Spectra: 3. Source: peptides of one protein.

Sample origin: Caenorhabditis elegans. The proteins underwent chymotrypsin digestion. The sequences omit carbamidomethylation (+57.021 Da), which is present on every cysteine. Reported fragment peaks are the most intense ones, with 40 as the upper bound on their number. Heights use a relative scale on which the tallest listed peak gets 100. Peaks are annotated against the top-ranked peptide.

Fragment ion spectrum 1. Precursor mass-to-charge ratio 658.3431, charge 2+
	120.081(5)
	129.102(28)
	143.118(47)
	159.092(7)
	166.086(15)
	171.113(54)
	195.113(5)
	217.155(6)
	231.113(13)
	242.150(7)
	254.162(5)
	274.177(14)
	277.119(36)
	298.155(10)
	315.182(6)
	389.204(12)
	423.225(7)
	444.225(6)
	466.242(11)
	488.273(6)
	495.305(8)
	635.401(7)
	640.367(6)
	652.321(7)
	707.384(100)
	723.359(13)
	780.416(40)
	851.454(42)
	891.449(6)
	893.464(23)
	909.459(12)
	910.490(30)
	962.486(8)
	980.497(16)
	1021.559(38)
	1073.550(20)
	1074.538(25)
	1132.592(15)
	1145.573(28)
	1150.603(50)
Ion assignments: 707.384: b7 | 171.113: b2 | 1150.603: b10 | 143.118: a2 | 780.416: internal-PRPDWK | 1021.559: b9 | 277.119: y2-H2O | 1145.573: y9 | 1074.538: y8 | 893.464: b8 | 1132.592: b10-H2O | 166.086: y1 | 466.242: internal-PRPD | 495.305: b5 | 652.321: internal-PRPDW | 242.150: b3 | 423.225: y3 | 159.092: imm. W | 444.225: internal-WKE | 315.182: internal-WK | 254.162: internal-PR | 120.081: imm. F
Sequences that fit:
1) AVAPRPDWKEF, probability 0.99

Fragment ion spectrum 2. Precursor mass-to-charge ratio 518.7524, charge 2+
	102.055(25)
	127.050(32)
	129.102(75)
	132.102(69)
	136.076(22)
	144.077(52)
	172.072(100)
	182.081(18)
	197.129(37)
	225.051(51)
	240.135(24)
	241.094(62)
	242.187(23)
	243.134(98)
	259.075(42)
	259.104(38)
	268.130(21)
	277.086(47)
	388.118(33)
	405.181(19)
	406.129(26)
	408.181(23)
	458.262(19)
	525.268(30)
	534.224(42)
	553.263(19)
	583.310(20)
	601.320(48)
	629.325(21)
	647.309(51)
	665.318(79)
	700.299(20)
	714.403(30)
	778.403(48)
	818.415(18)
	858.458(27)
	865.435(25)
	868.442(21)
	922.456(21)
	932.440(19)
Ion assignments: 172.072: b2 | 243.134: y2-H2O | 665.318: y5 | 132.102: y1 | 241.094: b3-H2O | 144.077: a2 | 647.309: y5-H2O | 778.403: y6 | 601.320: y5-CH4SO | 277.086: internal-EM[Oxidation] | 259.075: internal-EM[Oxidation]-H2O | 534.224: internal-KEM[Oxidation]E | 259.104: b3 | 388.118: internal-EM[Oxidation]E-H2O | 714.403: y6-CH4SO | 858.458: y8-CH4SO | 406.129: internal-EM[Oxidation]E | 102.055: imm. E | 865.435: y7 | 242.187: internal-LK | 408.181: y3 | 629.325: b6 | 922.456: y8 | 405.181: internal-KEM[Oxidation] | 458.262: internal-SLKE
Sequences that fit:
1) NGSLKEM[Oxidation]EL, probability 0.99

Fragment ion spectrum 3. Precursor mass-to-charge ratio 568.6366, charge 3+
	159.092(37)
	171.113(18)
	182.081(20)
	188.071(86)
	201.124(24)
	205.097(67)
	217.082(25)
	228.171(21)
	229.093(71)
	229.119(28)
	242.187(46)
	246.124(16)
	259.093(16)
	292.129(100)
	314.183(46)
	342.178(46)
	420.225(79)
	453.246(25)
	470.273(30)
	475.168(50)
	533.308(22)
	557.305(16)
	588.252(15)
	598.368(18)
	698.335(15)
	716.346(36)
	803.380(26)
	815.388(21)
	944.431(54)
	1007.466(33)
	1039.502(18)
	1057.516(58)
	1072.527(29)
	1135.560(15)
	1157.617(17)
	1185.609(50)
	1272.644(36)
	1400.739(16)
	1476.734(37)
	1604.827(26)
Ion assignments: 292.129: y2 | 420.225: y3 | 229.093: internal-GGN | 205.097: y1 | 475.168: internal-SEEE | 342.178: internal-GGNL | 159.092: imm. W | 1476.734: y13 | 1007.466: y8 | 1604.827: y14 | 533.308: y4 | 228.171: b2 | 1135.560: y9
Sequences that fit:
1) VKGGNLKSEEEIKSW, probability 0.99

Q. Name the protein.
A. Putative thiosulfate sulfurtransferase mpst-1 (mpst-1, O17730).

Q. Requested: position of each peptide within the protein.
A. AVAPRPDWKEF (34-44), VKGGNLKSEEEIKSW (248-262), NGSLKEMEL (305-313).

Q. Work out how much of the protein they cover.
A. 35 of 328 residues covered (11%).